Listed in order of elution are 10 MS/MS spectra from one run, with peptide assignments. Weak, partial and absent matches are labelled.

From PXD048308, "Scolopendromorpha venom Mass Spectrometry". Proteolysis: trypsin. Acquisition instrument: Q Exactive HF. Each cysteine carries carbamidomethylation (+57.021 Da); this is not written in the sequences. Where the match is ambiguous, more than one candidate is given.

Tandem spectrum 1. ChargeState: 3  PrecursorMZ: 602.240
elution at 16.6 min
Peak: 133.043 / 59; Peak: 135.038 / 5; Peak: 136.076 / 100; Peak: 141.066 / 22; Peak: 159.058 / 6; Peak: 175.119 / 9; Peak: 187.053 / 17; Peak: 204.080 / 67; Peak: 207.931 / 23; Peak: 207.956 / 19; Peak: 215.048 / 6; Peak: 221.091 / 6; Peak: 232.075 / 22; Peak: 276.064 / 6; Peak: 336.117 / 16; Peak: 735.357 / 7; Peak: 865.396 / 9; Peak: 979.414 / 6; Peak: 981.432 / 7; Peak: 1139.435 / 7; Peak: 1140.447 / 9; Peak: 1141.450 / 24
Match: CADGYVCDESQGKCR
ID confidence: 0.90
Peak annotations:
Peak: 133.043 / 59 a1; Peak: 135.038 / 5 n/a; Peak: 136.076 / 100 imm(Y); Peak: 141.066 / 22 n/a; Peak: 159.058 / 6 n/a; Peak: 175.119 / 9 y1; Peak: 187.053 / 17 n/a; Peak: 204.080 / 67 a2; Peak: 207.931 / 23 n/a; Peak: 207.956 / 19 n/a; Peak: 215.048 / 6 n/a; Peak: 221.091 / 6 internal GY; Peak: 232.075 / 22 b2; Peak: 276.064 / 6 internal CD; Peak: 336.117 / 16 internal DGY; Peak: 735.357 / 7 y6; Peak: 865.396 / 9 n/a; Peak: 979.414 / 6 y8; Peak: 981.432 / 7 n/a; Peak: 1139.435 / 7 n/a; Peak: 1140.447 / 9 n/a; Peak: 1141.450 / 24 n/a

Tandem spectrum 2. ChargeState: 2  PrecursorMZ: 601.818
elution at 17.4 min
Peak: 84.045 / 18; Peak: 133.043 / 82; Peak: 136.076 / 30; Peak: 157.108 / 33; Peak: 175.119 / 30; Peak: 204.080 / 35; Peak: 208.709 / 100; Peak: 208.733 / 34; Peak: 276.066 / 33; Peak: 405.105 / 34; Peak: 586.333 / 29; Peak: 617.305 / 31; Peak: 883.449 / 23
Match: RYPAEPQVSR
ID confidence: 0.90
Peak annotations:
Peak: 84.045 / 18 imm(E-18); Peak: 133.043 / 82 n/a; Peak: 136.076 / 30 imm(Y); Peak: 157.108 / 33 y1-18; Peak: 175.119 / 30 y1; Peak: 204.080 / 35 n/a; Peak: 208.709 / 100 n/a; Peak: 208.733 / 34 n/a; Peak: 276.066 / 33 n/a; Peak: 405.105 / 34 n/a; Peak: 586.333 / 29 y5; Peak: 617.305 / 31 b5; Peak: 883.449 / 23 y8

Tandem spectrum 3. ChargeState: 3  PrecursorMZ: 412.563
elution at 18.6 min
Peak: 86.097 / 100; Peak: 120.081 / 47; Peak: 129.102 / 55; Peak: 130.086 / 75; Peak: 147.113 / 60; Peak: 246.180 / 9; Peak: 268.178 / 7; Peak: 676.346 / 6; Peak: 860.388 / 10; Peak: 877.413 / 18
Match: KRQFSDDIVK
ID confidence: 0.90
Peak annotations:
Peak: 86.097 / 100 imm(L/I); Peak: 120.081 / 47 imm(F); Peak: 129.102 / 55 y1-18; Peak: 130.086 / 75 y1-17; Peak: 147.113 / 60 y1; Peak: 246.180 / 9 y2; Peak: 268.178 / 7 b2-17; Peak: 676.346 / 6 y6; Peak: 860.388 / 10 b7-17; Peak: 877.413 / 18 b7

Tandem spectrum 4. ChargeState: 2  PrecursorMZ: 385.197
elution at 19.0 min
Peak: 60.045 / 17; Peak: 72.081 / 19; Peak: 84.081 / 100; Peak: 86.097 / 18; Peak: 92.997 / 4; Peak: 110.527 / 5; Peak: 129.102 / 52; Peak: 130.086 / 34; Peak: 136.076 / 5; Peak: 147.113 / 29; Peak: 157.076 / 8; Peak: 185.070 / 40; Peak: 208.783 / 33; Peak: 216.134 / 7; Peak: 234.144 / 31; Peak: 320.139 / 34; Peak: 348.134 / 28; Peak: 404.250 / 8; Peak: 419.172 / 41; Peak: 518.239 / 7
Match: none found

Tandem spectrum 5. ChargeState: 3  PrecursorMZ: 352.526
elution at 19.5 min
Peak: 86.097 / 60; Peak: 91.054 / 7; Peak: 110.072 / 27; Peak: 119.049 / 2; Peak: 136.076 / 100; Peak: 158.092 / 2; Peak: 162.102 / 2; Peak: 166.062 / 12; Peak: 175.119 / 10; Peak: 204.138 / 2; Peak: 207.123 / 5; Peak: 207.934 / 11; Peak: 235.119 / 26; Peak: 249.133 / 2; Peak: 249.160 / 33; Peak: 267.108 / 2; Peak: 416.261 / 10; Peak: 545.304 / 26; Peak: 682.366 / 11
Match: YIPHELQR
ID confidence: 0.99
Peak annotations:
Peak: 86.097 / 60 imm(L/I); Peak: 91.054 / 7 n/a; Peak: 110.072 / 27 imm(H); Peak: 119.049 / 2 n/a; Peak: 136.076 / 100 imm(Y); Peak: 158.092 / 2 y1-17; Peak: 162.102 / 2 n/a; Peak: 166.062 / 12 n/a; Peak: 175.119 / 10 y1; Peak: 204.138 / 2 n/a; Peak: 207.123 / 5 internal PH-28; Peak: 207.934 / 11 n/a; Peak: 235.119 / 26 internal PH; Peak: 249.133 / 2 n/a; Peak: 249.160 / 33 a2; Peak: 267.108 / 2 internal HE; Peak: 416.261 / 10 y3; Peak: 545.304 / 26 y4; Peak: 682.366 / 11 y5

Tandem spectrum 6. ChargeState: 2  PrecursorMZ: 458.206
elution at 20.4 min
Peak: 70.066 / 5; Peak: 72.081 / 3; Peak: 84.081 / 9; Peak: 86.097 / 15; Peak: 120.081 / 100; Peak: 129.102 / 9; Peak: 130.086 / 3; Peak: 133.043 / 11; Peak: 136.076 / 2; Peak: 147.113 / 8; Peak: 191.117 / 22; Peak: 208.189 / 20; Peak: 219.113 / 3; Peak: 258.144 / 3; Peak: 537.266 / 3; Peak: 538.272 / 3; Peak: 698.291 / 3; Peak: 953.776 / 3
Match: FACGGFEK
ID confidence: 0.90
Peak annotations:
Peak: 70.066 / 5 n/a; Peak: 72.081 / 3 n/a; Peak: 84.081 / 9 imm(K-17); Peak: 86.097 / 15 n/a; Peak: 120.081 / 100 imm(F); Peak: 129.102 / 9 y1-18; Peak: 130.086 / 3 y1-17; Peak: 133.043 / 11 imm(C(cam)); Peak: 136.076 / 2 n/a; Peak: 147.113 / 8 y1; Peak: 191.117 / 22 a2; Peak: 208.189 / 20 n/a; Peak: 219.113 / 3 b2; Peak: 258.144 / 3 y2-18; Peak: 537.266 / 3 y5; Peak: 538.272 / 3 n/a; Peak: 698.291 / 3 n/a; Peak: 953.776 / 3 n/a

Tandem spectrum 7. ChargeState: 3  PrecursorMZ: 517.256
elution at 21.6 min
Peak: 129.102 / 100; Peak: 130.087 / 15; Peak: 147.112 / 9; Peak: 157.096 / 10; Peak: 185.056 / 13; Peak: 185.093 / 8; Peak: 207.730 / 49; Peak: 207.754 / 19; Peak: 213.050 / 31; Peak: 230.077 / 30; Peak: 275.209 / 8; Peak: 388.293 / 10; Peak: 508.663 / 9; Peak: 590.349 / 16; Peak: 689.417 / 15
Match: DNSPSQTMVSDIKK
ID confidence: 0.90
Peak annotations:
Peak: 129.102 / 100 y1-18; Peak: 130.087 / 15 y1-17; Peak: 147.112 / 9 y1; Peak: 157.096 / 10 n/a; Peak: 185.056 / 13 n/a; Peak: 185.093 / 8 n/a; Peak: 207.730 / 49 n/a; Peak: 207.754 / 19 n/a; Peak: 213.050 / 31 b2-17; Peak: 230.077 / 30 b2; Peak: 275.209 / 8 y2; Peak: 388.293 / 10 y3; Peak: 508.663 / 9 n/a; Peak: 590.349 / 16 y5; Peak: 689.417 / 15 y6

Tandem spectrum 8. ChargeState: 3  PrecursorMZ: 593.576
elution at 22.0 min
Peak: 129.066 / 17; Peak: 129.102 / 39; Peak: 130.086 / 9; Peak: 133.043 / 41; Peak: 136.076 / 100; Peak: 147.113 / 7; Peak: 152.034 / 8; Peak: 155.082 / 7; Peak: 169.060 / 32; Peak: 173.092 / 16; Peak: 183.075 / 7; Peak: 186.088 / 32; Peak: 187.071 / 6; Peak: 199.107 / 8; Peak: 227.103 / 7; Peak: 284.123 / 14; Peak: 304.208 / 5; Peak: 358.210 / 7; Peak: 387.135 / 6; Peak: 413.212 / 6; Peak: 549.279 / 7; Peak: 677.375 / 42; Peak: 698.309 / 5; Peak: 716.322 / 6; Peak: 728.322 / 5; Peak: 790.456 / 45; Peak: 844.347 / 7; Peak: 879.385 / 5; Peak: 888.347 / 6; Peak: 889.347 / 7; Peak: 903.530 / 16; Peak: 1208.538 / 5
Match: GQCPEGYVCDEAHEK
ID confidence: 0.90
Peak annotations:
Peak: 129.066 / 17 n/a; Peak: 129.102 / 39 y1-18; Peak: 130.086 / 9 y1-17; Peak: 133.043 / 41 imm(C(cam)); Peak: 136.076 / 100 imm(Y); Peak: 147.113 / 7 y1; Peak: 152.034 / 8 n/a; Peak: 155.082 / 7 n/a; Peak: 169.060 / 32 b2-17; Peak: 173.092 / 16 n/a; Peak: 183.075 / 7 n/a; Peak: 186.088 / 32 b2; Peak: 187.071 / 6 n/a; Peak: 199.107 / 8 n/a; Peak: 227.103 / 7 n/a; Peak: 284.123 / 14 internal PEG; Peak: 304.208 / 5 n/a; Peak: 358.210 / 7 n/a; Peak: 387.135 / 6 internal CPE; Peak: 413.212 / 6 y3; Peak: 549.279 / 7 n/a; Peak: 677.375 / 42 n/a; Peak: 698.309 / 5 n/a; Peak: 716.322 / 6 n/a; Peak: 728.322 / 5 y6; Peak: 790.456 / 45 n/a; Peak: 844.347 / 7 n/a; Peak: 879.385 / 5 n/a; Peak: 888.347 / 6 y7; Peak: 889.347 / 7 n/a; Peak: 903.530 / 16 n/a; Peak: 1208.538 / 5 n/a

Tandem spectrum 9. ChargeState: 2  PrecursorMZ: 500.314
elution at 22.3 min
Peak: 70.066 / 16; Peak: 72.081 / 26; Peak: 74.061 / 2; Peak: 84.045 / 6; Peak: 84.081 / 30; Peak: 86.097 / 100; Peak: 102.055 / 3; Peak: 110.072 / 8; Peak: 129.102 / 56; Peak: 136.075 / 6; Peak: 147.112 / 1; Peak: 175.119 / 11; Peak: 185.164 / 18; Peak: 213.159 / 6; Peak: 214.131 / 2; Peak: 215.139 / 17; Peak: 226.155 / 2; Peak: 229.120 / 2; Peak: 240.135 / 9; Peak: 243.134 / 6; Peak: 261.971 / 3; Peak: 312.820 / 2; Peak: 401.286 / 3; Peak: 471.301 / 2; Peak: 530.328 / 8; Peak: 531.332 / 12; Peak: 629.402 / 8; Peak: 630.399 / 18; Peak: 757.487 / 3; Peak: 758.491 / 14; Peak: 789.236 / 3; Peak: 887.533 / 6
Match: IEKVEILR
ID confidence: 0.99
Peak annotations:
Peak: 70.066 / 16 n/a; Peak: 72.081 / 26 imm(V); Peak: 74.061 / 2 n/a; Peak: 84.045 / 6 imm(E-18); Peak: 84.081 / 30 imm(K-17); Peak: 86.097 / 100 imm(L/I); Peak: 102.055 / 3 imm(E); Peak: 110.072 / 8 n/a; Peak: 129.102 / 56 n/a; Peak: 136.075 / 6 n/a; Peak: 147.112 / 1 n/a; Peak: 175.119 / 11 y1; Peak: 185.164 / 18 n/a; Peak: 213.159 / 6 n/a; Peak: 214.131 / 2 n/a; Peak: 215.139 / 17 a2; Peak: 226.155 / 2 n/a; Peak: 229.120 / 2 internal VE; Peak: 240.135 / 9 n/a; Peak: 243.134 / 6 b2; Peak: 261.971 / 3 n/a; Peak: 312.820 / 2 n/a; Peak: 401.286 / 3 y3; Peak: 471.301 / 2 n/a; Peak: 530.328 / 8 y4; Peak: 531.332 / 12 n/a; Peak: 629.402 / 8 y5; Peak: 630.399 / 18 n/a; Peak: 757.487 / 3 y6; Peak: 758.491 / 14 n/a; Peak: 789.236 / 3 n/a; Peak: 887.533 / 6 n/a

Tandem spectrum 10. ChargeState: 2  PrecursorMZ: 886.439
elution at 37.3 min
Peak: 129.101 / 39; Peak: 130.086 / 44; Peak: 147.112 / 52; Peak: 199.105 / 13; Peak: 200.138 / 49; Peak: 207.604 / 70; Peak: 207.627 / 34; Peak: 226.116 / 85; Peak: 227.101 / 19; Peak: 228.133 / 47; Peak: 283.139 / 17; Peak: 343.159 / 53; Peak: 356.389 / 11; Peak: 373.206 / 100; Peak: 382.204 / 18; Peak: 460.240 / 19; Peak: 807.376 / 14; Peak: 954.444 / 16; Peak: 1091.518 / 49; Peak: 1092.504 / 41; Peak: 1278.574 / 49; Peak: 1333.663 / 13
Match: IGPQVWHFAEFSPEK
ID confidence: 0.90
Peak annotations:
Peak: 129.101 / 39 y1-18; Peak: 130.086 / 44 y1-17; Peak: 147.112 / 52 y1; Peak: 199.105 / 13 n/a; Peak: 200.138 / 49 n/a; Peak: 207.604 / 70 n/a; Peak: 207.627 / 34 n/a; Peak: 226.116 / 85 n/a; Peak: 227.101 / 19 n/a; Peak: 228.133 / 47 n/a; Peak: 283.139 / 17 internal GPQ; Peak: 343.159 / 53 n/a; Peak: 356.389 / 11 n/a; Peak: 373.206 / 100 y3; Peak: 382.204 / 18 internal GPQV; Peak: 460.240 / 19 y4; Peak: 807.376 / 14 y7; Peak: 954.444 / 16 y8; Peak: 1091.518 / 49 y9; Peak: 1092.504 / 41 n/a; Peak: 1278.574 / 49 n/a; Peak: 1333.663 / 13 n/a